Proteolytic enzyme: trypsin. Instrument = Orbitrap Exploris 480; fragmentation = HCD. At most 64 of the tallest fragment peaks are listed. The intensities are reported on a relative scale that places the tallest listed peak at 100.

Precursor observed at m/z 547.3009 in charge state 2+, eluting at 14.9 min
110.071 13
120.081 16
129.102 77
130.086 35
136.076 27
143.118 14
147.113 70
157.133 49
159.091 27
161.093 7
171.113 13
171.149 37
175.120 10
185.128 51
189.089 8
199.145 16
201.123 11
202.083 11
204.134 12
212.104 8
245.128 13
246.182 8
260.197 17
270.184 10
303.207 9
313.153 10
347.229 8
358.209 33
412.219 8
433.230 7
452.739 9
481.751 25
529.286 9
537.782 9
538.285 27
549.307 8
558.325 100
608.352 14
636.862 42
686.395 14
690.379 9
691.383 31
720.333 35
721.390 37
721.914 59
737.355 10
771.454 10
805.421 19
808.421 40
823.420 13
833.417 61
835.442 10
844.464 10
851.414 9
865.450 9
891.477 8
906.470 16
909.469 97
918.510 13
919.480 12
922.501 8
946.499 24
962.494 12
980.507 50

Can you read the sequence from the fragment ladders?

Precursor at m/z 547.3009 and 2+, hence neutral mass 1092.587 Da.

y ladder, starting at 19.018 for water plus a proton, read from the C-terminus:
y1 147.113: +128.095 = K
y2 246.182: +99.069 = V
y3 347.229: +101.047 = T
y5 558.325: +211.096 = possibly N + P
y6 721.390: +163.065 = Y
y7 808.421: +87.031 = S
y8 909.469: +101.048 = T
y9 980.507: +71.038 = A
From the end of the y ladder to the whole peptide (MH+): 113.09 = L/I

From these steps alone: LATSY[211.096 Da]TVK. Any L could be I.

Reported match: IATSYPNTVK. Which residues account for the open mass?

211.096 = PN (calculated 211.096)
Whole peptide: calculated 1092.582 Da, measured 1092.587.

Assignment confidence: 0.99
Annotated peaks:
ion	m/z
y1-18	129.102
y1-17	130.086
Y immonium	136.076
y1	147.113
a2	157.133
int. TS-28	161.093
b2	185.128
int. TS	189.089
int. TV	201.123
int. PN	212.104
y2	246.182
int. PNT	313.153
y3	347.229
int. PNTV	412.219
y9-18^2+	481.751
y5	558.325
y6	721.390
y7	808.421
y8	909.469
y9-18	962.494
y9	980.507